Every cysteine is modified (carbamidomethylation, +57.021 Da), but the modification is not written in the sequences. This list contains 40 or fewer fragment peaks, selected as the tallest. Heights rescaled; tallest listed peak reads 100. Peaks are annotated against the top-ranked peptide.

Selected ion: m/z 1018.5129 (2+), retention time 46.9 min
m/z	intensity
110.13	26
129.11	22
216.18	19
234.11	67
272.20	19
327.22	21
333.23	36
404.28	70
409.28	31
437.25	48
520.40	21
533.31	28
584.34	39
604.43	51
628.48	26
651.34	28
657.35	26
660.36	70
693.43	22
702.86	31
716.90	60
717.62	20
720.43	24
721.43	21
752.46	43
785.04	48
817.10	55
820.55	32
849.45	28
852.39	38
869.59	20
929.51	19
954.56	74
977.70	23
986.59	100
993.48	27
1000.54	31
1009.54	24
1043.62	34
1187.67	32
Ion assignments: y2 +SK = 234.11, y3 +V = 333.23, y4 +A = 404.28, y5 +E = 533.31, y6 +A = 604.43, y10 = 1043.62, y12 +GS = 1187.67, b4 = 437.25, b5 +M(ox) = 584.34, b7 +HQ = 849.45, b9 +GS = 993.48, b12(2+) +PTQ = 660.36, b13(2+) +I = 716.90, b14(2+) +A = 752.46, b15(2+) +E = 817.10, y1-H2O = 129.11, y2-H2O = 216.18, y9-NH3 = 929.51, a3 = 272.20, a4 = 409.28, a6 = 693.43, precursor-H2O(2+) = 1009.54, imm(H) = 110.13
Proposed sequence: VSLHM(ox)HQGSPTQIAEAVSK
Probability correct: 0.99
Mods: oxidation on M5 | Theoretical neutral mass: 2035.0157 Da | Error: -2.2 ppm | Matched intensity: 60% | Bond coverage: 10 of 18 | Observed mass: 2035.011 Da

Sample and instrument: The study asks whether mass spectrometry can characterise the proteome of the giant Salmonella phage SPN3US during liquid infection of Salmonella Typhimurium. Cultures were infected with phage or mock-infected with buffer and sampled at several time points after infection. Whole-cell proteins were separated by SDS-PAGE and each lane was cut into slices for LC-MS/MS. Protease: trypsin. Spectrometer: Orbitrap Fusion Lumos. Low-resolution MS/MS; allow 0.5 m/z on fragment masses.